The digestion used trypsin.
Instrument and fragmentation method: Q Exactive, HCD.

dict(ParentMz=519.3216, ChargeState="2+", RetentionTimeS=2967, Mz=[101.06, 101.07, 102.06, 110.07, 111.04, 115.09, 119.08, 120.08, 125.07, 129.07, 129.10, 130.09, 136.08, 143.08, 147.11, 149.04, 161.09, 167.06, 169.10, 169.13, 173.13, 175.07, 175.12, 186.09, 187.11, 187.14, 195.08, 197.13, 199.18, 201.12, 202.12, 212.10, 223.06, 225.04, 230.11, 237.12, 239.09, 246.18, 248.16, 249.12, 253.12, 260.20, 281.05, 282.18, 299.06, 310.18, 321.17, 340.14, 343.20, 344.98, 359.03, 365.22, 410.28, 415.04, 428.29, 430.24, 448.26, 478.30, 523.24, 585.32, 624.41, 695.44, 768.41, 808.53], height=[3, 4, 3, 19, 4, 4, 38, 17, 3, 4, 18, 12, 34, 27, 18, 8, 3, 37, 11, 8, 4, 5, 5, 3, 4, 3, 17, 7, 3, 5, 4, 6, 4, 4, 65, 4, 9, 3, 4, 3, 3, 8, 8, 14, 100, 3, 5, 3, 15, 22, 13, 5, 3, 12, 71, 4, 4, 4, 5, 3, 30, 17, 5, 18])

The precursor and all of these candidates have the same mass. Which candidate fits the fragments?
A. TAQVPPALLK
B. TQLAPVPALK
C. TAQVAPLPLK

The answer is B.

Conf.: 0.99
What each peak is: y4+ (428.29), b2+ (230.11), y6+ (624.41), y1+ (147.11), y8+ (808.53), y1-H2O+ (129.10), y7+ (695.44), b3+ (343.20), internal LAP (282.18), y1-NH3+ (130.09), y2+ (260.20), b2-H2O+ (212.10), internal APVP (365.22), immonium Q (101.07), internal PVPAL (478.30), a2+ (202.12), y4-H2O+ (410.28)